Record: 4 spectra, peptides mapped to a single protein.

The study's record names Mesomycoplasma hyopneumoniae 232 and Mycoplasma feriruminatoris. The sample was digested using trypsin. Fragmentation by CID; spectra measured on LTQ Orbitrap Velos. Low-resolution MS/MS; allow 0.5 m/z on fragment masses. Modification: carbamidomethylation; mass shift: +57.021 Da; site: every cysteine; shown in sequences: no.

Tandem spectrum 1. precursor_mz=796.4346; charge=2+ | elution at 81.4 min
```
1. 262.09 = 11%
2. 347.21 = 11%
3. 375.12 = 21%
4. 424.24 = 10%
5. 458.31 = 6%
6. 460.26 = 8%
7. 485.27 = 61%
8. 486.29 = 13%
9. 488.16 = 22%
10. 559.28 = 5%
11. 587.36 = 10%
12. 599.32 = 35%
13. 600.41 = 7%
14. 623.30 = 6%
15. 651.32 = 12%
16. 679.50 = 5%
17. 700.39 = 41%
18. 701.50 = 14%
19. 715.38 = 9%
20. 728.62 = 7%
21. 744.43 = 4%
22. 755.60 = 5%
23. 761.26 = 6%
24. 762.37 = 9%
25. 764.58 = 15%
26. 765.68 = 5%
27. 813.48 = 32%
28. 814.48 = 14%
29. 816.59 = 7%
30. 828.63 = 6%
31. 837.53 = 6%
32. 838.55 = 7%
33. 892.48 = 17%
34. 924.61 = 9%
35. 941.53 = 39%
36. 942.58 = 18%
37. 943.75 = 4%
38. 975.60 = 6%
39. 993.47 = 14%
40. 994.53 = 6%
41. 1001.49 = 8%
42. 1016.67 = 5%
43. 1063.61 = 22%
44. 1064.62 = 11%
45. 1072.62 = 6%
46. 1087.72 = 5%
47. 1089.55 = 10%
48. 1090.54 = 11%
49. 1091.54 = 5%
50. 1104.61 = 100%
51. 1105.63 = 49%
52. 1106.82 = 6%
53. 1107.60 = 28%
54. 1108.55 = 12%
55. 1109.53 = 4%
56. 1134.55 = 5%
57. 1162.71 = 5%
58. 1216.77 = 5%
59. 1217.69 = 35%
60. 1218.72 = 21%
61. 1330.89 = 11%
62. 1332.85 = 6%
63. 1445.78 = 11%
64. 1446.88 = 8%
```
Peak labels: 485.27 is y4 | 599.32 is y5 +N | 700.39 is y6 +T | 813.48 is y7 +L | 941.53 is y8 +Q | 1104.61 is y9 +Y | 1217.69 is y10 +I | 1330.89 is y11 +L | 262.09 is b3 +M(ox)GG | 375.12 is b4 +L | 488.16 is b5 +I | 651.32 is b6 +Y | 892.48 is b8 +QL | 993.47 is b9 +T | 1107.60 is b10 +N | 1332.85 is b12 +PQ | 1445.78 is b13 +I | 924.61 is y8-NH3 | 1087.72 is y9-NH3 | 761.26 is b7-H2O | 762.37 is b7-NH3 | 975.60 is b9-H2O | 1089.55 is b10-H2O | 1090.54 is b10-NH3 | 347.21 is a4 | 460.26 is a5 | 623.30 is a6 | 486.29 is y4 iso1 | 600.41 is y5 iso1 | 701.50 is y6 iso1 | 814.48 is y7 iso1 | 942.58 is y8 iso1 | 994.53 is b9 iso1 | 1091.54 is b10-NH3 iso1 | 1105.63 is y9 iso1 | 1108.55 is b10 iso1 | 1218.72 is y10 iso1 | 1446.88 is b13 iso1
Plausible peptides: {"M(ox)GGLIYQLTNPQIK": 0.90}

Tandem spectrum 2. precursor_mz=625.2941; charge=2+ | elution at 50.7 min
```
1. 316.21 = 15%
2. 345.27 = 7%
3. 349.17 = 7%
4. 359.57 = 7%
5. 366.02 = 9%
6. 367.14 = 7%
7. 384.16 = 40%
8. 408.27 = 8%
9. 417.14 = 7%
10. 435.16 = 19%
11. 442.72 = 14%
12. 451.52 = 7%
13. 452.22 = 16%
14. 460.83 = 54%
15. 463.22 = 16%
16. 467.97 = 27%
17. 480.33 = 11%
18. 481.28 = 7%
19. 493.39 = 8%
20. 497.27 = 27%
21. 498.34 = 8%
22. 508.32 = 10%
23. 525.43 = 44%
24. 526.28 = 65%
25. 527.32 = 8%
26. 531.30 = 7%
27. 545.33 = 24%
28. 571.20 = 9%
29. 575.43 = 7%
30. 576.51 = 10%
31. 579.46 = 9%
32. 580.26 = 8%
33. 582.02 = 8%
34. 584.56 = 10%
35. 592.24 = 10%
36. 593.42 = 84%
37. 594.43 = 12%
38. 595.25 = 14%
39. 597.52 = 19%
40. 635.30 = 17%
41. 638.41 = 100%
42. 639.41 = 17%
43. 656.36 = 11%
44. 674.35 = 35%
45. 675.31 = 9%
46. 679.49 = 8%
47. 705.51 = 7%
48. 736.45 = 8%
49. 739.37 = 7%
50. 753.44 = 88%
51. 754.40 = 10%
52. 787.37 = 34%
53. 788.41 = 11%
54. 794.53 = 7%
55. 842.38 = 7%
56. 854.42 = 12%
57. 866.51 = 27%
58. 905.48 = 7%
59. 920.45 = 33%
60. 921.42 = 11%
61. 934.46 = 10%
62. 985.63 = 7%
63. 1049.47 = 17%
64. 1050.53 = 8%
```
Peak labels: 408.27 is y3 +M(ox)NK | 545.33 is y4 +H | 674.35 is y5 +E | 787.37 is y6 +I | 934.46 is y7 +F | 467.97 is y7²⁺ | 1049.47 is y8 +D | 525.43 is y8²⁺ | 582.02 is y9²⁺ +L | 316.21 is b3 +SLD | 463.22 is b4 +F | 705.51 is b6 +IE | 842.38 is b7 +H | 435.16 is a4 | 675.31 is y5 iso1 | 788.41 is y6 iso1 | 1050.53 is y8 iso1
Plausible peptides: {"SLDFIEHM(ox)NK": 0.90}

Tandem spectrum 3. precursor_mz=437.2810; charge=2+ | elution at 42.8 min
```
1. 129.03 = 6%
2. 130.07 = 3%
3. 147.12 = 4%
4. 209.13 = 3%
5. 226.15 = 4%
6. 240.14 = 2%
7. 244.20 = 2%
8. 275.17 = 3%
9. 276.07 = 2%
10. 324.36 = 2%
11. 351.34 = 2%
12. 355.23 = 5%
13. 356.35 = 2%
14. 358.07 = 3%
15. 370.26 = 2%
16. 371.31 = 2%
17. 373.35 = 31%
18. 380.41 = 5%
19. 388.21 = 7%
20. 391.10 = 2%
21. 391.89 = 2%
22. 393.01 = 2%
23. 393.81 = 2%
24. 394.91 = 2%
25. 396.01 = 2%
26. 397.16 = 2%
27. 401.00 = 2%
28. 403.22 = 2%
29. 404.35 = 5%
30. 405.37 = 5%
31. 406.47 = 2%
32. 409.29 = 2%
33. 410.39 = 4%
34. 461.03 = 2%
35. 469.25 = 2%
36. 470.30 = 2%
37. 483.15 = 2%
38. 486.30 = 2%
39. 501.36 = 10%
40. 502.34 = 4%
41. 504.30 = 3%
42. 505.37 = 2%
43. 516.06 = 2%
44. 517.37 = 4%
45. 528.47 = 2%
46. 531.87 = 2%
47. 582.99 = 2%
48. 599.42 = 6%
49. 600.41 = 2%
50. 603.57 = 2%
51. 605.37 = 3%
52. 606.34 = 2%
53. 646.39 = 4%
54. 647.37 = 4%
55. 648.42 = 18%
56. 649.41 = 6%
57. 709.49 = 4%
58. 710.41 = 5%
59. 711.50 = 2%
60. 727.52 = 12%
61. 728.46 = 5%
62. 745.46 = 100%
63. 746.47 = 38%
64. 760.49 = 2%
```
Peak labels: 147.12 is y1 +K | 275.17 is y3 +GA | 388.21 is y4 +I | 501.36 is y5 +L | 648.42 is y6 +F | 745.46 is y7 +P | 226.15 is b2 +KP | 486.30 is b4 +FL | 599.42 is b5 +I | 727.52 is b7 +GA | 370.26 is y4-H2O | 209.13 is b2-NH3 | 355.23 is b3-H2O | 469.25 is b4-NH3 | 709.49 is b7-H2O | 710.41 is b7-NH3 | 373.35 is y7²⁺ or b3 | 502.34 is y5 iso1 | 600.41 is b5 iso1 | 649.41 is y6 iso1 | 711.50 is b7-NH3 iso1 | 746.47 is y7 iso1
Plausible peptides: {"KPFLIGAK": 0.99}

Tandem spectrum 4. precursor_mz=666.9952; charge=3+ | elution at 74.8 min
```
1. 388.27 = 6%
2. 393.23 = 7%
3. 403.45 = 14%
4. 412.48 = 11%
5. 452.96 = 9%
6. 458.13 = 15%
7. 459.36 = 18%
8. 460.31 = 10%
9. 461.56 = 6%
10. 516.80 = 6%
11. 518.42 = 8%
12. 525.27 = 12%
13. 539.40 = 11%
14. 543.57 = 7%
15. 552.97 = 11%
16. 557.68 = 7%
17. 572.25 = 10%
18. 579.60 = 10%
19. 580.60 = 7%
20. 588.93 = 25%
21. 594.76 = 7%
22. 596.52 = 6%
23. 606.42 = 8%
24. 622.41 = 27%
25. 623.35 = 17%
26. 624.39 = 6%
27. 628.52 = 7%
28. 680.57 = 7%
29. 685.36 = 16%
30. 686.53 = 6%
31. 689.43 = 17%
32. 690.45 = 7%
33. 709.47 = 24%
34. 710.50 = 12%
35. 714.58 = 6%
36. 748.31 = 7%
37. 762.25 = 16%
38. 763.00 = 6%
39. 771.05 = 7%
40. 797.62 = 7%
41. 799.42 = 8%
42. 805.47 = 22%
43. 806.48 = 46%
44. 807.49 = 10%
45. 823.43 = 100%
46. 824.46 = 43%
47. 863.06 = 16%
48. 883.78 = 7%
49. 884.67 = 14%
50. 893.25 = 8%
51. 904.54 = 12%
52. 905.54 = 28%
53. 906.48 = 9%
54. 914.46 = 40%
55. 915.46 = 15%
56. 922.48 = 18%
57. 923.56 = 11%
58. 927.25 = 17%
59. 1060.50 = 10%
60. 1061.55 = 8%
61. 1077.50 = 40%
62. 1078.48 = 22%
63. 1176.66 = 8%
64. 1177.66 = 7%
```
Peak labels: 388.27 is y3 +LQK | 459.36 is y4 +A | 622.41 is y5 +Y | 709.47 is y6 +S | 823.43 is y7 +N | 412.48 is y7²⁺ | 922.48 is y8 +V | 543.57 is y9²⁺ +Y | 714.58 is y12²⁺ +IND | 572.25 is b5 | 685.36 is b6 +I | 799.42 is b7 +N | 914.46 is b8 +D | 1077.50 is b9 +Y | 539.40 is b9²⁺ | 1176.66 is b10 +V | 588.93 is b10²⁺ | 689.43 is b12²⁺ +NS | 771.05 is b13²⁺ +Y | 806.48 is b14²⁺ +A | 863.06 is b15²⁺ +L | 927.25 is b16²⁺ +Q | 805.47 is y7-H2O | 904.54 is y8-H2O | 452.96 is y8-H2O²⁺ | 1060.50 is b9-NH3 | 458.13 is b4 or b8²⁺ | 686.53 is b6 iso1 | 710.50 is y6 iso1 | 824.46 is y7 iso1 | 915.46 is b8 iso1 | 923.56 is y8 iso1 | 1061.55 is b9-NH3 iso1 | 1078.48 is b9 iso1 | 1177.66 is b10 iso1
Plausible peptides: {"ITNENINDYVNSYALQK": 0.99}

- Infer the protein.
  Mannnose-6 phosphate isomerase (pmi, Q600G3, Mesomycoplasma hyopneumoniae).

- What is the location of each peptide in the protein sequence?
  MGGLIYQLTNPQIK (6-19), KPFLIGAK (124-131), SLDFIEHMNK (132-141), ITNENINDYVNSYALQK (142-158).

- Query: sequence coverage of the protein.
  Together they cover 49 out of 310 residues (16%).